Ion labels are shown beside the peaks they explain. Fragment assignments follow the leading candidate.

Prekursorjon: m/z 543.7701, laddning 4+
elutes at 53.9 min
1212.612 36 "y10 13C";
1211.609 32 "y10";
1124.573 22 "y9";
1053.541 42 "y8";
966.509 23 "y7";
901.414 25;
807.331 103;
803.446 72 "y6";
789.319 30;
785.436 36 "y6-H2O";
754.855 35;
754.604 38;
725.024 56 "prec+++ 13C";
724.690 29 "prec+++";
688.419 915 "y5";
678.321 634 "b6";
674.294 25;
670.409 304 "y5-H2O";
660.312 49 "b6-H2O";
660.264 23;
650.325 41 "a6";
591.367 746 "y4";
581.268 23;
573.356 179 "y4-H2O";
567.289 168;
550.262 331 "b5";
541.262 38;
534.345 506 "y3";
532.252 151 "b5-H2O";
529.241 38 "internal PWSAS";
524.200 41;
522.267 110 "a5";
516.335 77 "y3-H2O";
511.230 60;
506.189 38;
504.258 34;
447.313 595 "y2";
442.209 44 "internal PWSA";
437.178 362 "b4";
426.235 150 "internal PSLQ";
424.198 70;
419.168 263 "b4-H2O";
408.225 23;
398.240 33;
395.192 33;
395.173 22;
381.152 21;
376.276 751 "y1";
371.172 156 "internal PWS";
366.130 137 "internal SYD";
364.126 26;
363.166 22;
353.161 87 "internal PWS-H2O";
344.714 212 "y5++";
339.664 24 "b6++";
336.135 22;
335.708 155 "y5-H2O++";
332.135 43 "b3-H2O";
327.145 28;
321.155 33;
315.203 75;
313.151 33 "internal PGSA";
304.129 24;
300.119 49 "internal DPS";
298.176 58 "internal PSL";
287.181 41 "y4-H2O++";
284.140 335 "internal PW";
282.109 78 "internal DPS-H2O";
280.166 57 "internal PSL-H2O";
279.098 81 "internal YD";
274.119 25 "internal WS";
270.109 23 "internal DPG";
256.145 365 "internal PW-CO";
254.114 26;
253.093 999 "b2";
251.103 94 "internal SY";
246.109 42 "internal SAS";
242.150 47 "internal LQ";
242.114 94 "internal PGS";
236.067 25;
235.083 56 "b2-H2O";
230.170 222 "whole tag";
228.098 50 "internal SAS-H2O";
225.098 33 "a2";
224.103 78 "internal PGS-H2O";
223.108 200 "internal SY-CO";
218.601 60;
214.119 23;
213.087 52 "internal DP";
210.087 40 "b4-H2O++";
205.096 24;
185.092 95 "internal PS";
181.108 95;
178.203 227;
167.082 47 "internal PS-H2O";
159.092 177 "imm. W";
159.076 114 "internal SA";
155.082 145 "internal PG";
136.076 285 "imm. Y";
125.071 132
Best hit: HDPSLQPWSASYDPGSAK[TMT6plex] - firm, 99%
Modifications: a TMT 6/10/11-plex tag on K18
Elemental formula: C94[13C]4H143N24[15N]O31
Mass error: +1.2 ppm
Intensity explained: 87%
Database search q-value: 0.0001
Source protein: Carbonic anhydrase 3 (Ca3, P16015)

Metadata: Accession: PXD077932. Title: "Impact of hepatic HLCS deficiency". Taxonomy: Mus musculus. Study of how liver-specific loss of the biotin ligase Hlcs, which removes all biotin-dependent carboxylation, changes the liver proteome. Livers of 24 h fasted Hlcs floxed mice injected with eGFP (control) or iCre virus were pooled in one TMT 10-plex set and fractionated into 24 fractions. Experimental condition: run type: fraction series; material: liver; genotype: Hlcs floxed; time: 24 h fasted; tmt mix: eGFP-injected control and iCre-injected Hlcs liver knockout; fraction: 19. The digesting enzyme was trypsin. Precursors were fragmented using HCD; instrument: Orbitrap Fusion Lumos.